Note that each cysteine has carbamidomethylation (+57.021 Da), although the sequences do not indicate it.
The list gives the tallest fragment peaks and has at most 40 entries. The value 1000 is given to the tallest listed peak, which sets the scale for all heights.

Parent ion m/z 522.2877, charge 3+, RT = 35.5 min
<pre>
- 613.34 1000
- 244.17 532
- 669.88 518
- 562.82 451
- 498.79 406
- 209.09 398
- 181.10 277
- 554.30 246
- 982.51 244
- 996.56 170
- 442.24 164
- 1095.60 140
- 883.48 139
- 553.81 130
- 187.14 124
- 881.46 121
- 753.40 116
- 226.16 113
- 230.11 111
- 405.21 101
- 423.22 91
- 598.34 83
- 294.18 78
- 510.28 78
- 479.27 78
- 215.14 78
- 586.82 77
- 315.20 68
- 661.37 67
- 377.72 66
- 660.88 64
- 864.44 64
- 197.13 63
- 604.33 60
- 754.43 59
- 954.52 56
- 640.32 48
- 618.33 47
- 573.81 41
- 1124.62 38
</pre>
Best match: EPLTQIERPWAPK
Confidence: confident, 99%
Molecular formula: C72H113N19O20
Monoisotopic mass: 1563.8409 Da
Precursor error: +0.2 ppm
Cleavages seen: 10 of 12
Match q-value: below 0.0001
Protein: NADH dehydrogenase [ubiquinone] 1 alpha subcomplex subunit (CTHT_0027690, G0S775)
Residues: 206-218
Neutral mass: 1563.841 Da
Peaks accounted for:
187.14: internal-LT-CO
197.13: internal-LT-H2O
209.09: b2-H2O+
215.14: internal-LT
226.16: y2-H2O+
230.11: internal-TQ
244.17: y2+
315.20: y3+
377.72: y6++
423.22: b4-H2O+
442.24: y7++
479.27: y12+++
498.79: y8++
553.81: y9-H2O++
554.30: y9-NH3++
562.82: y9++
598.34: y5+
604.33: y10-H2O++
613.34: y10++
660.88: y11-H2O++
661.37: y11-NH3++
669.88: y11++
883.48: y7+
996.56: y8+
1124.62: y9+

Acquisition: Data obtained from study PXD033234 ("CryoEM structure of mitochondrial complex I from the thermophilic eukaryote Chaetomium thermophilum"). The sample analysed here came from Thermochaetoides thermophila. Conditions of this sample: material: purified mitochondrial complex I. The protein sample was treated with trypsin for digestion. Spectra were acquired by HCD fragmentation; the instrument was Orbitrap Fusion Lumos.